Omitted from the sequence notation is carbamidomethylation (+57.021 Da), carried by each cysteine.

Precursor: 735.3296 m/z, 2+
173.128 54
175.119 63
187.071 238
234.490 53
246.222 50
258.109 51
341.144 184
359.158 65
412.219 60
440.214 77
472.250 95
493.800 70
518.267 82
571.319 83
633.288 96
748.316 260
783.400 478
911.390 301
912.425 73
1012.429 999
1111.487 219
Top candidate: GEATVTYDDSNAAR [secure, 99%]
Mass error: +1.1 ppm
Backbone bonds with an ion: 9 of 13
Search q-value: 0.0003
Neutral mass: 1468.645 Da
Residues the ladder does not order: G1-E2, S10-A13
Peak annotations:
- y1, 175.119
- b2, 187.071
- b3, 258.109
- b4-H2O, 341.144
- b4, 359.158
- b5-H2O, 440.214
- y5, 518.267
- y6, 633.288
- y7, 748.316
- y8, 911.390
- y9, 1012.429
- y10, 1111.487

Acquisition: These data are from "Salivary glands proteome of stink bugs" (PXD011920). Sample details: material: salivary glands (mature females); extract: soluble protein, trypsin digest. Protein cleavage by trypsin. Which instrument? Q Exactive Plus.